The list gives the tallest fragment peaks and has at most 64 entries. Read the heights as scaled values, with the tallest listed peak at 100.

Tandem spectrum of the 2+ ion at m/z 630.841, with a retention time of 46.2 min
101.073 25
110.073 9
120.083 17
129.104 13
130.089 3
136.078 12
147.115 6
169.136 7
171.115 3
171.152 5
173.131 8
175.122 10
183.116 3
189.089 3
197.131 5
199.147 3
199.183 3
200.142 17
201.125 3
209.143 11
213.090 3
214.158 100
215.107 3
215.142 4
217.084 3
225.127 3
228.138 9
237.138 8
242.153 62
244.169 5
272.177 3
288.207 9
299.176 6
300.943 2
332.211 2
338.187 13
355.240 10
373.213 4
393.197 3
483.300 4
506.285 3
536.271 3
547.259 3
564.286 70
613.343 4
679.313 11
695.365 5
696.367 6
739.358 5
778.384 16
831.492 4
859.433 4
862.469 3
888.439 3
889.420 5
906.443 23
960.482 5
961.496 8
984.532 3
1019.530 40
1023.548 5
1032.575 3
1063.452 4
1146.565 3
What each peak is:
175.122	y1 +R
338.187	y2 +Y
564.286	y4 +PE
679.313	y5 +D
778.384	y6 +V
906.443	y7 +Q
1019.530	y8 +L
242.153	b2 +[Carbamidomethyl]-AL
355.240	b3 +L
483.300	b4 +Q
547.259	y4-NH3
888.439	y7-H2O
889.420	y7-NH3
101.073	a1
214.158	a2
200.142	internal QV-CO
213.090	internal DP
215.107	internal VD
228.138	internal QV
136.078	imm Y
Peptide: [Carbamidomethyl]-ALLQVDPEYR
Confidence: 0.70
Other possibilities: other (prob. 0.30)
Precursor neutral mass: 1259.667 Da

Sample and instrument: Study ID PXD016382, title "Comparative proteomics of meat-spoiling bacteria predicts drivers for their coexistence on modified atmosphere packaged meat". Sample conditions: material: bacterial cells; medium: meat simulation medium; time: exponential growth phase. Cleavage enzyme: trypsin. Precursors were fragmented using HCD; instrument: Q Exactive HF-X.